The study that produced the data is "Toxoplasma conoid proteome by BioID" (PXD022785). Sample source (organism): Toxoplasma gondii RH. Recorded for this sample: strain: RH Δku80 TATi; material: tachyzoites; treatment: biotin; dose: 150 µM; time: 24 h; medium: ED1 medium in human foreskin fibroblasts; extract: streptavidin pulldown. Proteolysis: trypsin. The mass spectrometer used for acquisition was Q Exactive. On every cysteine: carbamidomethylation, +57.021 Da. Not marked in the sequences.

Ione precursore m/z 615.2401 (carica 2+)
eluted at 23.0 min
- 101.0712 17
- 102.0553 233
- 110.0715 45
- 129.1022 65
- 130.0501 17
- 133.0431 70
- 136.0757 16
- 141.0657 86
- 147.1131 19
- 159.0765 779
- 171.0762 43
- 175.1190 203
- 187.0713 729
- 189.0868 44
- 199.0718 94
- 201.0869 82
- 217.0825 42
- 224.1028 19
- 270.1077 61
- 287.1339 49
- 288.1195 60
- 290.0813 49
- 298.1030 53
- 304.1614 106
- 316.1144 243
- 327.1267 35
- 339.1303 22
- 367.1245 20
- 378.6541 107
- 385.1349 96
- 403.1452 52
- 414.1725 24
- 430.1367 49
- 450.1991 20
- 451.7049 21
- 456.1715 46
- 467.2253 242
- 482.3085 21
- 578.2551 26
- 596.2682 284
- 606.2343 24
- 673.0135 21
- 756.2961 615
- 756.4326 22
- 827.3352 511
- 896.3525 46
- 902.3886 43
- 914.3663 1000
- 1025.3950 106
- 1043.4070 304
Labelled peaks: y1 = 175.1190, y2 = 304.1614, y3 = 467.2253, y4 = 596.2682, y5 = 756.2961, y5(2+) = 378.6541, y6 = 827.3352, y6(2+) = 414.1725, y7 = 914.3663, y8 = 1043.4070, b2 = 187.0713, b3 = 316.1144, b4 = 403.1452, y2-NH3 = 287.1339, y3-NH3 = 450.1991, y4-H2O = 578.2551, y7-H2O = 896.3525, y8-H2O = 1025.3950, b3-H2O = 298.1030, b4-H2O = 385.1349, b5-H2O = 456.1715, a2 = 159.0765, a3 = 288.1195, precursor-H2O(2+) = 606.2343, internal-ES-CO = 189.0868, internal-ES-H2O = 199.0718, internal-AE = 201.0869, internal-ES = 217.0825, internal-CE = 290.0813, Imm-E = 102.0553, Imm-C(cam) = 133.0431, Imm-Y = 136.0757
Candidate: DAESACEYER, probability 99%
Modifications: only the fixed ones
Elemental formula: C48H72N14O22S
Mass error: -0.8 ppm
Intensity explained: 91%
Neutral mass: 1228.466 Da
Order not fixed by the main ion series: D1-A2